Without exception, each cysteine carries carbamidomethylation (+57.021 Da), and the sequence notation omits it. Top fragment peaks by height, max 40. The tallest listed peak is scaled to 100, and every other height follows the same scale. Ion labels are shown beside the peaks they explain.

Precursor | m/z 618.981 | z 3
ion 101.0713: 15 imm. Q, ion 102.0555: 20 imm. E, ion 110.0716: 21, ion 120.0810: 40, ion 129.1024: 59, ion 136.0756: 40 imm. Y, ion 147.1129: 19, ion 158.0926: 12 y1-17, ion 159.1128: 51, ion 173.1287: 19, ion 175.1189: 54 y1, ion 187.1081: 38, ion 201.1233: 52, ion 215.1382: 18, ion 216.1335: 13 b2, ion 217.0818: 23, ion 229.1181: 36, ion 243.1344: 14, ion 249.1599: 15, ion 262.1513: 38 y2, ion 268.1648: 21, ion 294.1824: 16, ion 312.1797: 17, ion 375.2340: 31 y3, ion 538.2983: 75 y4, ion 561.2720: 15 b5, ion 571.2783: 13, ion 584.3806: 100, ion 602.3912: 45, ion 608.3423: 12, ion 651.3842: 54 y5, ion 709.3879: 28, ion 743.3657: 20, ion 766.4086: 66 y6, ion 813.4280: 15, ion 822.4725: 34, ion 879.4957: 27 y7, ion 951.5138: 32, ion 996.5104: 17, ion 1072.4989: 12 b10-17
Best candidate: SKMDVAQSELDIYLSR, 0.99
Modified residues: none; Intensity explained: 38%; Cleavages seen: 9 of 15; Source protein: Structural maintenance of chromosomes protein 4 (SMC4, Q9NTJ3); Observed mass: 1853.921 Da

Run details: Sampled organism(s): Homo sapiens. Recorded for this sample: strain: HUVEC (primary human umbilical vein endothelial cells); material: endothelial cells; treatment: interleukin 1-beta; extract: nuclear protein fraction; method: label-free DDA, Q Exactive. The digest was prepared with trypsin. Fragmentation by HCD.